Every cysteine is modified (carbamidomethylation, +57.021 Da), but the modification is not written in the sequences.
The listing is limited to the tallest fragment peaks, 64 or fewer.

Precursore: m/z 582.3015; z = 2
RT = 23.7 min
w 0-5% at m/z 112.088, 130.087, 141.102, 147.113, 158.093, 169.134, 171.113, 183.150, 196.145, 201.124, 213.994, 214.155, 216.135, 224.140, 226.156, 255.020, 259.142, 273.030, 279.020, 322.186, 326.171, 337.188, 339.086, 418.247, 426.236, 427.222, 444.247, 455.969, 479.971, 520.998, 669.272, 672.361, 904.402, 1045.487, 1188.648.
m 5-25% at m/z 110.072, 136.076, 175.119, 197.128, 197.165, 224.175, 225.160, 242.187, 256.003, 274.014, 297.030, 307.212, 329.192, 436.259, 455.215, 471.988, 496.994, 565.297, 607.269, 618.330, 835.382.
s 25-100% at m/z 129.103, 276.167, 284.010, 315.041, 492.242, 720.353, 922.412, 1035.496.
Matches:
- KLSDLDSETR | 0.99
Modifications: none | Chemical formula: C47H82N14O20 | Calculated mass: 1162.5830 Da | Precursor error: +4.7 ppm | Share of listed intensity explained: 43% | Bonds covered: 8 of 9 | Protein match: Nuclear migration protein nudC (NUDC, Q9Y266) | Taxon: Homo sapiens | Precursor neutral mass: 1162.588 Da
Assigned peaks: 112.088 Imm-R-NH3, 158.093 y1-NH3+, 175.119 y1+, 201.124 int. LS, 224.175 b2-H2O+, 225.160 b2-NH3+, 242.187 b2+, 259.142 y2-NH3+, 276.167 y2+, 426.236 b4-H2O+, 427.222 b4-NH3+, 444.247 b4+, 492.242 y4+, 607.269 y5+, 672.361 b6+, 720.353 y6+, 835.382 y7+, 904.402 y8-H2O+, 922.412 y8+, 1035.496 y9+

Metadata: Material from Homo sapiens was analysed. Acquired with HCD fragmentation.